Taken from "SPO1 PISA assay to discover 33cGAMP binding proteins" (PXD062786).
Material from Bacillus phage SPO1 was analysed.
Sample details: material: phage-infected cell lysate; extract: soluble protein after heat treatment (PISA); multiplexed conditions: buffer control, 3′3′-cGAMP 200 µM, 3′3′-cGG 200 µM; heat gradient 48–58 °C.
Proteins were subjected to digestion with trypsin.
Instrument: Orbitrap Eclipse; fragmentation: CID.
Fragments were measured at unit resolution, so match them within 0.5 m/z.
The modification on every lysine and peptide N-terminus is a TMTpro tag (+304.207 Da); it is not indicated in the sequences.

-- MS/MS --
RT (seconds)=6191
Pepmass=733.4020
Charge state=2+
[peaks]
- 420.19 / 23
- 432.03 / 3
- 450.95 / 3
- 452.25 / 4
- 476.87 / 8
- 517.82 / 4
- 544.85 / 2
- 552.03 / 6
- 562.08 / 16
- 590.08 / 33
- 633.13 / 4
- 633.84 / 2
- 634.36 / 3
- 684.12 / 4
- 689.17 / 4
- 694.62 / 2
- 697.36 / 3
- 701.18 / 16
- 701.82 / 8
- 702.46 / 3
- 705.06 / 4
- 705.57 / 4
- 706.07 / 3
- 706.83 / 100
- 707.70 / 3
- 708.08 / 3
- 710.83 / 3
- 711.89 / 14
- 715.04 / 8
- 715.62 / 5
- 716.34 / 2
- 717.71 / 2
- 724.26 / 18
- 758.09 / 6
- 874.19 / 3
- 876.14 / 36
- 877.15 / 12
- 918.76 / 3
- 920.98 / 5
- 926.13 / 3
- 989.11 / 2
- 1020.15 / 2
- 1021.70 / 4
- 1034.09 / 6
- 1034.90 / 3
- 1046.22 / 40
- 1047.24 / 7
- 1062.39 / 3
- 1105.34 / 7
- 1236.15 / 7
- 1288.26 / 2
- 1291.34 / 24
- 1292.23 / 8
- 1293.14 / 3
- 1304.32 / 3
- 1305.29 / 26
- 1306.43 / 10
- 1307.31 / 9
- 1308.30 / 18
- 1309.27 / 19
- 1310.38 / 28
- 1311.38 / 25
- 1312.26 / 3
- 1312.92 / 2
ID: DGIPAYLAADR, secure, 99%
Modified residues: only the fixed ones; Theoretical neutral mass: 1464.7897 Da; Matched intensity: 38%; Observed mass: 1464.789 Da; Residues whose order the peaks leave open: P4-A5, Y6-L7, A9-D10
Peak labels: 420.19 b1, 432.03 y4, 476.87 b2, 562.08 a3, 590.08 b3, 708.08 y6, 724.26 precursor-H2O++, 758.09 b5, 876.14 y8, 877.15 y8 M+1, 1046.22 y10, 1047.24 y10 M+1, 1105.34 b8, 1291.34 b10, 1292.23 b10 M+1